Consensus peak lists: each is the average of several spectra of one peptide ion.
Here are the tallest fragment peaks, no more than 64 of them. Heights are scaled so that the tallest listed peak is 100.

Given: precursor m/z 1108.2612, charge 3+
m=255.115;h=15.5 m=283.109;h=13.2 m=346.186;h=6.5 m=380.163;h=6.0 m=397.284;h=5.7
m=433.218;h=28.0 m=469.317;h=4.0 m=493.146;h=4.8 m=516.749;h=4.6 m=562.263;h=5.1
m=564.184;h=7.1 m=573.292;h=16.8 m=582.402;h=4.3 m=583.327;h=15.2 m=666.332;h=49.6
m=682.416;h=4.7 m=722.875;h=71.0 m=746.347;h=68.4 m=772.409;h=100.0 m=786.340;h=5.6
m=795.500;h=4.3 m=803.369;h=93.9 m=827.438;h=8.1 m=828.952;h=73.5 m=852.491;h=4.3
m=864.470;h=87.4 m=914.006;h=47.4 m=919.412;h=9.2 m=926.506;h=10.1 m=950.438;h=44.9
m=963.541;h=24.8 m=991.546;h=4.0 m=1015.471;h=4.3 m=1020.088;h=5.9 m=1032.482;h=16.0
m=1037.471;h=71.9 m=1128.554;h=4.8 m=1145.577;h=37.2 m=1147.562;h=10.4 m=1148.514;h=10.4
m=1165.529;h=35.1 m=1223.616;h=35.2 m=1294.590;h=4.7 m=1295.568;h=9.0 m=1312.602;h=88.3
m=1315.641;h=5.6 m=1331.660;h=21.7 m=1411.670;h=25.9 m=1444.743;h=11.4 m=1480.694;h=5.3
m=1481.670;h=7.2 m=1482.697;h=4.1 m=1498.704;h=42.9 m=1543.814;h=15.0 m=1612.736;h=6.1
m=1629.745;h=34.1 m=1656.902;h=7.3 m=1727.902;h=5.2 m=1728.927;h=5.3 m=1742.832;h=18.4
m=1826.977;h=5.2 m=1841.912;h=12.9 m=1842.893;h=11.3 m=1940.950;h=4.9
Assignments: [(803.369, "y8"), (1312.602, "y12"), (1037.471, "y10"), (746.347, "y7"), (950.438, "y9"), (1498.704, "y14"), (1165.529, "y11"), (1629.745, "y15"), (433.218, "y4"), (1411.670, "y13"), (1742.832, "y16"), (1841.912, "y17"), (1842.893, "y17 iso1"), (1148.514, "y11-NH3"), (1295.568, "y12-NH3"), (1481.670, "y14-NH3"), (346.186, "y3"), (397.284, "internal-LVIA"), (786.340, "y8-NH3"), (1480.694, "y14-H2O"), (562.263, "y5"), (1294.590, "y12-H2O"), (1482.697, "y14-NH3 iso1"), (469.317, "internal-KNLI")]
Putative IDs:
1) M[Oxidation]AKNLILWLVIAVVLMSVFQSFGPSESNGR, 95%
PTMs: oxidation on M1; Chemical formula: C152H244N38O41S2; Bonds covered: 14 of 29; Protein match: ATP-dependent zinc metalloprotease FtsH (ftsH, P0AAI3)

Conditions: Derived from Escherichia coli. Fragmentation by HCD.